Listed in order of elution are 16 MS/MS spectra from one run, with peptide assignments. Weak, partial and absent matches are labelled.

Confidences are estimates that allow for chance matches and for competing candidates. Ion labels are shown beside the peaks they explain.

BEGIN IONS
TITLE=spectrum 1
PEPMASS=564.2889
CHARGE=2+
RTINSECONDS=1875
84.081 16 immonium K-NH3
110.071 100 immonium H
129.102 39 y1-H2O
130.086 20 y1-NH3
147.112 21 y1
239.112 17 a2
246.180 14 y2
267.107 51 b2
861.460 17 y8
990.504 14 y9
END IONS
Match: HESQVDSVVK (prob. 90%)
Theoretical neutral mass: 1126.5619 Da; Order not shown by the fragments: S3-V8

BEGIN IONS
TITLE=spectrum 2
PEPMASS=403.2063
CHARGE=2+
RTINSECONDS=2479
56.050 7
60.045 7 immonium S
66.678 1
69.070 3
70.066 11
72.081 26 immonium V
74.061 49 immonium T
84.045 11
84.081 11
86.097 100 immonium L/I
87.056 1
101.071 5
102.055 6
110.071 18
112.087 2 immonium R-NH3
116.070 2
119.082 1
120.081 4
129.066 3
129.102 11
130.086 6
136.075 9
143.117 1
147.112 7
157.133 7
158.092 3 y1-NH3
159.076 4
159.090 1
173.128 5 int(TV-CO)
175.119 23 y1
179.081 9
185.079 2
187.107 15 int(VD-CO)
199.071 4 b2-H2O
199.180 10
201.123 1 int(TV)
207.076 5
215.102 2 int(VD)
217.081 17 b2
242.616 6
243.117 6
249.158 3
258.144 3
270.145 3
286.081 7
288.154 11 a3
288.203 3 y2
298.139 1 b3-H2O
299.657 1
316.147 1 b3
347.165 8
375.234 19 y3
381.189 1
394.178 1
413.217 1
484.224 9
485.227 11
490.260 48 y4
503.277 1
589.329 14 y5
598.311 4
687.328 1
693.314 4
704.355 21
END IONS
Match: DTVDSLR (prob. 75%) or something else (prob. 25%)

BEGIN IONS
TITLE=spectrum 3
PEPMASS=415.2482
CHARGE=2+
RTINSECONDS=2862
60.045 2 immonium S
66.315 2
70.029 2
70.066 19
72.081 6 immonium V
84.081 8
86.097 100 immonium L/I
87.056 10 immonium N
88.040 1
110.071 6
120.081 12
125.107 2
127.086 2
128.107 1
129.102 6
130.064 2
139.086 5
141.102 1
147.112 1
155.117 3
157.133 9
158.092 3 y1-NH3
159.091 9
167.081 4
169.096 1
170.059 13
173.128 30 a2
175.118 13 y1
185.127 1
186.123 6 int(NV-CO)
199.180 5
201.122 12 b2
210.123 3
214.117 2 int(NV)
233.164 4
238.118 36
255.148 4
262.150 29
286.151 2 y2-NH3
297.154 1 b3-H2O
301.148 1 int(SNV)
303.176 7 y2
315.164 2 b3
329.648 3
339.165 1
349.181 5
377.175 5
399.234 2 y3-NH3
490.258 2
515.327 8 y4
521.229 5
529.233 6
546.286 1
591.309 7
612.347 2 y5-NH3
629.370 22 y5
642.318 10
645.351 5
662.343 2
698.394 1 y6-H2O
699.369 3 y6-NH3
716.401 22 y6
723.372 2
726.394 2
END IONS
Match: LSNVLQR (prob. 80%) or something else (prob. 20%)

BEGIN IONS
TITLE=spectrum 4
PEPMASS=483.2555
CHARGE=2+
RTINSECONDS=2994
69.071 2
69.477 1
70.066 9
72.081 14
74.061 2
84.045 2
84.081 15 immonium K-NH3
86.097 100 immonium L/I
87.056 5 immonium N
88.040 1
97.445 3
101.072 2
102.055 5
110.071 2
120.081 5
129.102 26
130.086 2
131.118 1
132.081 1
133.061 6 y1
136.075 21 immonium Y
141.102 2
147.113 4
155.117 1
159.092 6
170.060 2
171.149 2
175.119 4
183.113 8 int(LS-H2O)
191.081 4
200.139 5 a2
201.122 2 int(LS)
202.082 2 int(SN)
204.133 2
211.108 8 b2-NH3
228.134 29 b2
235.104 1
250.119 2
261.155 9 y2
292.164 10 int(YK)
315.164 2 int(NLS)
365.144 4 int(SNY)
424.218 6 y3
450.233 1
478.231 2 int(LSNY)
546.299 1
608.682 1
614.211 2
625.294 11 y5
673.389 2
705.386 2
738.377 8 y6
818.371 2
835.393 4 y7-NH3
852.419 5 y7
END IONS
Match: INLSNYKN (prob. 90%)
Theoretical neutral mass: 964.4978 Da; Organism: Plasmodium berghei; Order not shown by the fragments: S4-N5

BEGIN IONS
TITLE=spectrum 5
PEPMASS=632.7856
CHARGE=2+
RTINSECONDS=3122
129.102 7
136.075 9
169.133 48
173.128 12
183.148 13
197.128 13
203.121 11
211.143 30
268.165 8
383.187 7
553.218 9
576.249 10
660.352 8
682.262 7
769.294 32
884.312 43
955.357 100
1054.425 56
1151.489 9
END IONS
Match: no confident match

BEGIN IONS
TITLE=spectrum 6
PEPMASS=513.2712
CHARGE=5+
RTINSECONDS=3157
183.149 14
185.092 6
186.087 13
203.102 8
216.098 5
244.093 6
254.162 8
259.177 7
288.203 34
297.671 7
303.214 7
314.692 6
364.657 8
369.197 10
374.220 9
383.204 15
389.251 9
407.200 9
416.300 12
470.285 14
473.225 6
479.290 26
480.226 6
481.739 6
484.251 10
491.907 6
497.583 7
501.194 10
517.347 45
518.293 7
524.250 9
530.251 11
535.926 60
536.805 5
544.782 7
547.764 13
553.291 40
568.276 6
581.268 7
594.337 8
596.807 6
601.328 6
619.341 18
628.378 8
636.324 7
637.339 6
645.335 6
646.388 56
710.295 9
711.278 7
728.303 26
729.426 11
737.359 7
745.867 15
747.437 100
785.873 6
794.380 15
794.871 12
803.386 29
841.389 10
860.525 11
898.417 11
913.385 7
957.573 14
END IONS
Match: not identified

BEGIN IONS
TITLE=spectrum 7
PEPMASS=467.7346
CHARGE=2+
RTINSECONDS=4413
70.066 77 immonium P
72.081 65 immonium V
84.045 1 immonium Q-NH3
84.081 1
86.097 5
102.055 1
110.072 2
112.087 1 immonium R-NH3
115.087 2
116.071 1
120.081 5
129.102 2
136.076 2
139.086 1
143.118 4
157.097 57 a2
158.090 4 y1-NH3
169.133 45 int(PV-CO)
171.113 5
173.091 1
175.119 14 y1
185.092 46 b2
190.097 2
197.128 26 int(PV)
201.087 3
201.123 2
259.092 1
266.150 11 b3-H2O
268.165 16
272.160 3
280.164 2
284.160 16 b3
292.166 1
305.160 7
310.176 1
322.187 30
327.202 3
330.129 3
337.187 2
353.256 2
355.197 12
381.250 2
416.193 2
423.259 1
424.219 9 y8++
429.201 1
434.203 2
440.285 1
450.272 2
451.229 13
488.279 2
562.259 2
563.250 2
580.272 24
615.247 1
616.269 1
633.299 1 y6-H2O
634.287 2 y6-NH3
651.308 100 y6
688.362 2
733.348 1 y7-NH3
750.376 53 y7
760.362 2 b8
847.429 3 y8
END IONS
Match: SPVSSSSQR (prob. 30%) or something else (prob. 70%)

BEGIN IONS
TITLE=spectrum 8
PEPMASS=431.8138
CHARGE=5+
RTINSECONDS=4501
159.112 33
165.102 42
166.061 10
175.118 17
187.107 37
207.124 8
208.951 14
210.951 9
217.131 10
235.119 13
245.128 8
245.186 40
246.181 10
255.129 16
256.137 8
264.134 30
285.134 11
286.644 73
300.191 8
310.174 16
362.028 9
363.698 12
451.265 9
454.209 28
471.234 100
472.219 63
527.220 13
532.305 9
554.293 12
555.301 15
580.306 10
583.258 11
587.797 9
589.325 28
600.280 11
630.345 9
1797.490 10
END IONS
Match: not identified

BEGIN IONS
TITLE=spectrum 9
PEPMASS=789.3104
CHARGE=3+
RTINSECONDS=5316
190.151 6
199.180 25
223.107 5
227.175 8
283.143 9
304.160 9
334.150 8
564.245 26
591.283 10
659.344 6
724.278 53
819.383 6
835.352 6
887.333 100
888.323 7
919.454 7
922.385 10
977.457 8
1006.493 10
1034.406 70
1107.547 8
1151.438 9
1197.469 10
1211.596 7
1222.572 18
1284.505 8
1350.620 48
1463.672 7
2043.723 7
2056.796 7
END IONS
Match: unassigned

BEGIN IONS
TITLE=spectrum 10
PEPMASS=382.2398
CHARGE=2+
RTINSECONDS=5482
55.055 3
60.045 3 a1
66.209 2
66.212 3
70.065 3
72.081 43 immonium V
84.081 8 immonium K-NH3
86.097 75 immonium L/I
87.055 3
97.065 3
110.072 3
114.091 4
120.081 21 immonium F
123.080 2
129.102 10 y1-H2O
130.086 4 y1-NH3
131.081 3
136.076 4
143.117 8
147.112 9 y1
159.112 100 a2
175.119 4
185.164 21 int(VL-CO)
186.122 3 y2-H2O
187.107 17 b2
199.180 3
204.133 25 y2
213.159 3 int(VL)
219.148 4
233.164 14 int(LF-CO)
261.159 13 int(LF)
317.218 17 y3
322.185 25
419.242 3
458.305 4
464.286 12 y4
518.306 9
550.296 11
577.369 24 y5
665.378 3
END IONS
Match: SVLFLGK (prob. 90%)
Theoretical neutral mass: 762.4640 Da; Order not shown by the fragments: S1-V2

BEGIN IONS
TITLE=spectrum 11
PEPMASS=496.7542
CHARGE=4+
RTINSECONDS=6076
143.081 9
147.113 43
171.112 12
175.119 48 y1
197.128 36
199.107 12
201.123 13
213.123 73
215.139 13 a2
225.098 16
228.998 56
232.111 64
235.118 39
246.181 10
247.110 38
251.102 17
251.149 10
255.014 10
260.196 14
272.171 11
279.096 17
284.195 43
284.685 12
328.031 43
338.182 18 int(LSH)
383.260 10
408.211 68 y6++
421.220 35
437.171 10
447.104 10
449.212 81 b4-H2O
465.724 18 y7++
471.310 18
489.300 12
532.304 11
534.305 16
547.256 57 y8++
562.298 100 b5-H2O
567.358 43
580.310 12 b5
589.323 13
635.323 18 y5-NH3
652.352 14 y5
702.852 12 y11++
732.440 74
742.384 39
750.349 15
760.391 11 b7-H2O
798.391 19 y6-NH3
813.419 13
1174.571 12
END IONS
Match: ELSHLPTLYDYSAYRR (prob. 90%)
Theoretical neutral mass: 1982.9850 Da; Order not shown by the fragments: E1-L5, P6-L8, S12-R15

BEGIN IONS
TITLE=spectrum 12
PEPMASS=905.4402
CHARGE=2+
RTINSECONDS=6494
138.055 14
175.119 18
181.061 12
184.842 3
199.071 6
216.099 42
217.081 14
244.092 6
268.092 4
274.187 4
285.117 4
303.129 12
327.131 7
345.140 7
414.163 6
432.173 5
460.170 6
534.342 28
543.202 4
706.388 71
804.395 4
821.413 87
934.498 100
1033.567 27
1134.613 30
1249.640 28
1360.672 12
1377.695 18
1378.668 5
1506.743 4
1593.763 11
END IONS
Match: no confident match

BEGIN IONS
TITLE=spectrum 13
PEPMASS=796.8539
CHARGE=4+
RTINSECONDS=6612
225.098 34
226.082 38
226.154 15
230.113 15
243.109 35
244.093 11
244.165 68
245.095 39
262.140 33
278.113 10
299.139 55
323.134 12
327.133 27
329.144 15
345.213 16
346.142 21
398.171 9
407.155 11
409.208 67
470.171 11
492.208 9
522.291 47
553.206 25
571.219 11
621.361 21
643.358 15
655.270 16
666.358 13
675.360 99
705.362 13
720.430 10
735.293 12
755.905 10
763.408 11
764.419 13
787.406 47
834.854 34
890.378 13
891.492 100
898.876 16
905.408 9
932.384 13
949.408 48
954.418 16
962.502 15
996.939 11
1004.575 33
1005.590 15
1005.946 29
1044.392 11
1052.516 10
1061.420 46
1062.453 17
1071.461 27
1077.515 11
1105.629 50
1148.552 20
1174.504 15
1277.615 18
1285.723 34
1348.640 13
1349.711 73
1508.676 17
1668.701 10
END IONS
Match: unknown

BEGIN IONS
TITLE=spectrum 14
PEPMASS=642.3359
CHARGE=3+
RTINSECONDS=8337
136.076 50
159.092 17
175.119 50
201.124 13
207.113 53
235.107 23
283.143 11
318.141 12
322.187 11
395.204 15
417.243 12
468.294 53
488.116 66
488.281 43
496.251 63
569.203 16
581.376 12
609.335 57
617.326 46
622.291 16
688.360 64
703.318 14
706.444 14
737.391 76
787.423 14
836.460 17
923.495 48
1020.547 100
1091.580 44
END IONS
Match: unassigned

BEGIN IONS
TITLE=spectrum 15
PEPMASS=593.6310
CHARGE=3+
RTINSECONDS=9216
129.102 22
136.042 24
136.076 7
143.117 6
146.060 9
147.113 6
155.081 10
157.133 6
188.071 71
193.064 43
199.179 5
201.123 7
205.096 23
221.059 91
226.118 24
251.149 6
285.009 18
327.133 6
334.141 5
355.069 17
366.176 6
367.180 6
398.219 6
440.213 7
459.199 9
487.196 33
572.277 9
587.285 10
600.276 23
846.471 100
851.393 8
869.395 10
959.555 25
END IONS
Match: none found

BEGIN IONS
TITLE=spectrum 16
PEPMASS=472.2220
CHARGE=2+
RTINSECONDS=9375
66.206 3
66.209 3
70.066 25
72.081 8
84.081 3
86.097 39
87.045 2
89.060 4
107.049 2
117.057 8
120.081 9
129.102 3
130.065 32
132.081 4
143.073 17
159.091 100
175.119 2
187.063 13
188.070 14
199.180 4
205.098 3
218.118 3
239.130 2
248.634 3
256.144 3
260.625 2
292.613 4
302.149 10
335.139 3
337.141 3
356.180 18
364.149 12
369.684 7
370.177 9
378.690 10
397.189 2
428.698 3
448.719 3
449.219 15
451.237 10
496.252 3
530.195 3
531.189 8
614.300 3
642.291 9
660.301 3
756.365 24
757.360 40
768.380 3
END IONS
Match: unidentified

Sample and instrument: For digestion, trypsin was used. Tandem mass spectra were obtained on Q Exactive Plus.